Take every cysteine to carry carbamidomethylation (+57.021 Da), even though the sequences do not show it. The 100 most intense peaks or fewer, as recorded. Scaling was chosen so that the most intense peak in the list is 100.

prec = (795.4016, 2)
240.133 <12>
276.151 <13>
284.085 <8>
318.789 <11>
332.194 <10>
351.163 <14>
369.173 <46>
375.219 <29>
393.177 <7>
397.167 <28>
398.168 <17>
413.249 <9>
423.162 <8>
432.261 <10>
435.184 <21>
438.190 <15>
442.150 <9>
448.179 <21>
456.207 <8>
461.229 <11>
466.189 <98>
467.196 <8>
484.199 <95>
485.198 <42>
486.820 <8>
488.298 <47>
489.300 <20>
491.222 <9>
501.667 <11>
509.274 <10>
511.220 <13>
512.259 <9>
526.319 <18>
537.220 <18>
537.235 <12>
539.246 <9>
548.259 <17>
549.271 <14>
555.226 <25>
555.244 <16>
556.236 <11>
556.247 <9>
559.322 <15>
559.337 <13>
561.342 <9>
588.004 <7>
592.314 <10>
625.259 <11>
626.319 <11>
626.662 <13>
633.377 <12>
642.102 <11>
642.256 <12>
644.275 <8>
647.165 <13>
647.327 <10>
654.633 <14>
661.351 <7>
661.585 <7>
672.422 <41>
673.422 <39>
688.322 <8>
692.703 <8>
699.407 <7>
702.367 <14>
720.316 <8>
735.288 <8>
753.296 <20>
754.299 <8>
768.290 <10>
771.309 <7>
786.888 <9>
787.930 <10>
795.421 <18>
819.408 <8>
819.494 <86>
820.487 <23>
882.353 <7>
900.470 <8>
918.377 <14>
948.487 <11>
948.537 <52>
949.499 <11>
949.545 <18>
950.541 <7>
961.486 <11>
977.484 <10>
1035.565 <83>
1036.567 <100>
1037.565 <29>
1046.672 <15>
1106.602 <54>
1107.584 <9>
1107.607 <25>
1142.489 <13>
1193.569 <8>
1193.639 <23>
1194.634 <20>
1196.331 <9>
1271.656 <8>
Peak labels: 276.151: y2 +EK | 375.219: y3 +V | 488.298: y4 +L | 559.337: y5 +A | 672.422: y6 +L | 819.494: y7 +F | 948.537: y8 +E | 1035.565: y9 +S | 1106.602: y10 +A | 1193.639: y11 +S | 284.085: b3 +(pyro)-QGD | 397.167: b4 +I | 484.199: b5 +S | 555.244: b6 +A | 642.256: b7 +S | 771.309: b8 +E | 918.377: b9 +F | 509.274: y9-H2O++ | 702.367: y13-H2O++ | 466.189: b5-H2O | 537.235: b6-H2O | 753.296: b8-H2O | 369.173: a4 | 456.207: a5 | 786.888: parent-NH3++ | 332.194: int FLA | 435.184: int ASEF | 467.196: b5-H2O isotope | 485.198: b5 isotope | 489.300: y4 isotope | 556.247: b6 isotope | 754.299: b8-H2O isotope | 949.545: y8 isotope | 950.541: y8 2nd isotope | 1036.567: y9 isotope | 1037.565: y9 2nd isotope | 1107.607: y10 isotope | 1194.634: y11 isotope
Likeliest peptide: (pyro)-QGDISASEFLALVEK
Reliability: 99%
Formula: C71H112N16O25
Monoisotopic mass: 1588.7985 Da
Precursor mass error: -6.2 ppm
Share of listed intensity explained: 61%
Backbone bonds with an ion: 11 of 14
Measured neutral mass: 1588.789 Da

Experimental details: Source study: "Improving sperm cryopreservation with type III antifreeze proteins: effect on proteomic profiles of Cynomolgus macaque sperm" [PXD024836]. The sample: organism: Macaca fascicularis; material: sperm. Cleavage enzyme: trypsin. Analysis was carried out on timsTOF Pro.